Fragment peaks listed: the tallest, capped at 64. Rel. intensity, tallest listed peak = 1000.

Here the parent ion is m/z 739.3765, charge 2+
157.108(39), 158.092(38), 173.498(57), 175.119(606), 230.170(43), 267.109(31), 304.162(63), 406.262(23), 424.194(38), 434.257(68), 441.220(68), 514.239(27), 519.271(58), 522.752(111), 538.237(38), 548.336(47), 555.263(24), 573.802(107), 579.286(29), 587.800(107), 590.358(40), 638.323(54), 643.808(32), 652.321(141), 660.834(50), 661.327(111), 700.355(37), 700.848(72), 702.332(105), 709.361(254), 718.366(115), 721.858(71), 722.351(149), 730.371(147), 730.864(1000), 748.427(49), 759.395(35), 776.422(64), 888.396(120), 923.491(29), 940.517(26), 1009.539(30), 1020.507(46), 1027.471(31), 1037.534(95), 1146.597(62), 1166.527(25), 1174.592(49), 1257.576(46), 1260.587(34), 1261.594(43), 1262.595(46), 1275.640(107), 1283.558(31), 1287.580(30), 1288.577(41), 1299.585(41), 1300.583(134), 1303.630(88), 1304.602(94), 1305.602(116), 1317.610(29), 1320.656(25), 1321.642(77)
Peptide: [TMTpro]-ERGEFNHER
Confidence in the match: near certain, 99%
Lower-ranked matches: none
Chemical formula: C56[13C]7H97N19[15N]2O20; Backbone bonds with an ion: 7 of 8; Taxon: Rattus norvegicus; Neutral mass: 1476.738 Da
Labelled peaks:
  175.119 y(1)
  304.162 y(2)
  441.220 y(3)
  555.263 y(4)
  702.332 y(5)
  888.396 y(7)
  522.752 y(8) 2+
  434.257 b(1)
  590.358 b(2)
  776.422 b(4)
  923.491 b(5)
  1037.534 b(6)
  519.271 b(6) 2+
  1174.592 b(7)
  587.800 b(7) 2+
  1303.630 b(8)
  652.321 b(8) 2+
  157.108 y(1)-H2O
  158.092 y(1)-NH3
  424.194 y(3)-NH3
  538.237 y(4)-NH3
  1027.471 y(8)-NH3
  514.239 y(8)-NH3 2+
  759.395 b(4)-NH3
  1020.507 b(6)-NH3
  579.286 b(7)-NH3 2+
  643.808 b(8)-NH3 2+
  406.262 a(1)
  748.427 a(4)
  1009.539 a(6)
  1146.597 a(7)
  1275.640 a(8)
  730.371 precursor-H2O 2+
  730.864 precursor-NH3 2+
  267.109 int HE

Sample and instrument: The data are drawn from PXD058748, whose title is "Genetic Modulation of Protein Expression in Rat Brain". The material is from Rattus norvegicus. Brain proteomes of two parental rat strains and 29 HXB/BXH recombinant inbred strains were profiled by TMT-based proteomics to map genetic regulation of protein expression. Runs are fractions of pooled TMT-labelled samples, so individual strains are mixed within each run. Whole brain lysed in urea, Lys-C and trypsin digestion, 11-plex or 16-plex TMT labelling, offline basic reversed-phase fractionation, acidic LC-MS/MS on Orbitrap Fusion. Sample details: material: whole brain. Proteolysis: trypsin. The mass spectrometer used was Orbitrap Fusion, with HCD as the fragmentation method.